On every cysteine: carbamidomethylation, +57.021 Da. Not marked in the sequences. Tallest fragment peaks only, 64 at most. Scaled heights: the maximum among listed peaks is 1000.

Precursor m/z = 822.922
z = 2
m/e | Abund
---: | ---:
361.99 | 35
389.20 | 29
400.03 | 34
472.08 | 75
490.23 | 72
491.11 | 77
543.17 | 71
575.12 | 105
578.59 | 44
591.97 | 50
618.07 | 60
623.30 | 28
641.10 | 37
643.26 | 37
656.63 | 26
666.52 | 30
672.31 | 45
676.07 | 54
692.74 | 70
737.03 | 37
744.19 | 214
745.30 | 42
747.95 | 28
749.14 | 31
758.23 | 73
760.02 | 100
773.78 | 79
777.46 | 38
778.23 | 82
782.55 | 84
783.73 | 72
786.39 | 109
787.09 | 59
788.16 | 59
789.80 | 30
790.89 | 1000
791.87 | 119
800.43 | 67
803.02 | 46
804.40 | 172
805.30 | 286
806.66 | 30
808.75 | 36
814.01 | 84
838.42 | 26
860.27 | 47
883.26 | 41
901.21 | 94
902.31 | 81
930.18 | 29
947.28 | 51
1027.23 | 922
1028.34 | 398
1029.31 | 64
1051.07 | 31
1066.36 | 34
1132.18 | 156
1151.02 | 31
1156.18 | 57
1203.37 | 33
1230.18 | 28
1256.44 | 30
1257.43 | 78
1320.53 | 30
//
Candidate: M[+15.9949]LGATKPADSNPGTIR, confident
PTMs: oxidation on M1; Calculated monoisotopic mass: 1643.8301 Da; Share of listed intensity explained: 38%; Bond coverage: 7 of 15; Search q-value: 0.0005; Source protein: Nucleoside diphosphate kinase (KP509_09G039900, A0A8T2U1Y9); Protein's organism: Ceratopteris richardii
Fragment assignments: y5 at 543.17 | y7 +SN at 744.19 | y9 +AD at 930.18 | y10 +P at 1027.23 | y14++ at 692.74 | b5 at 490.23 | b6 +K at 618.07 | b8 +PA at 786.39 | b9 +D at 901.21 | b5-H2O at 472.08 | b9-H2O at 883.26 | a8 at 758.23 | parent-H2O++ at 814.01 | y7 iso1 at 745.30 | y10 iso1 at 1028.34

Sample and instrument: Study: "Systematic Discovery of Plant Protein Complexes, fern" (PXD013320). Sample species: Ceratopteris richardii. Conditions of this sample: run type: fraction series; material: frond extract; extract: native extract, size exclusion chromatography. Enzyme: trypsin. The measurements were made on Orbitrap Fusion. Fragment tolerance: 0.5 m/z.